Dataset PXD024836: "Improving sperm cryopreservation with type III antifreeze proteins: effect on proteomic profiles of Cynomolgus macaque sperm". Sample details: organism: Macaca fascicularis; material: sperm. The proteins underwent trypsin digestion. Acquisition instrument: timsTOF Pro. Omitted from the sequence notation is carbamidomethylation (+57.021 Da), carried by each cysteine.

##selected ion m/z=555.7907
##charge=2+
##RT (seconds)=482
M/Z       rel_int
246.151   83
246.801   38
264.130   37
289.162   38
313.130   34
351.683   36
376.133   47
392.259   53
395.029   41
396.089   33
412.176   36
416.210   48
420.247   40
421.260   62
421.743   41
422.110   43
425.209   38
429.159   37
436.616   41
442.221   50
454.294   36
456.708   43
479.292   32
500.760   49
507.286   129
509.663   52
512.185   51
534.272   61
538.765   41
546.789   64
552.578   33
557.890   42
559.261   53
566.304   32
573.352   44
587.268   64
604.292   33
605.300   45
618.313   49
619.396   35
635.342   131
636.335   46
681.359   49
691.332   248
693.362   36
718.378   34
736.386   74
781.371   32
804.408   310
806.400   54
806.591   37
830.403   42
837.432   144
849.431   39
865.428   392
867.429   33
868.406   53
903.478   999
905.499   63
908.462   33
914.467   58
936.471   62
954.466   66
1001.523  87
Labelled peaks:
* 246.151 = y2+ +AR
* 954.466 = y8+
* 635.342 = b5+
* 736.386 = b6+ +T
* 865.428 = b7+ +E
* 936.471 = b8+ +A
* 618.313 = b5-NH3+
* 718.378 = b6-H2O+
* 837.432 = a7+
* 546.789 = precursor-H2O++
First choice: RIMPHTEAR (confidence 98%)
Mods: none
Error: -8.6 ppm
Bonds covered: 5 of 8
Observed mass: 1109.567 Da
Specificity: one end was not made by the enzyme
Order not fixed by the main ion series: I2-H5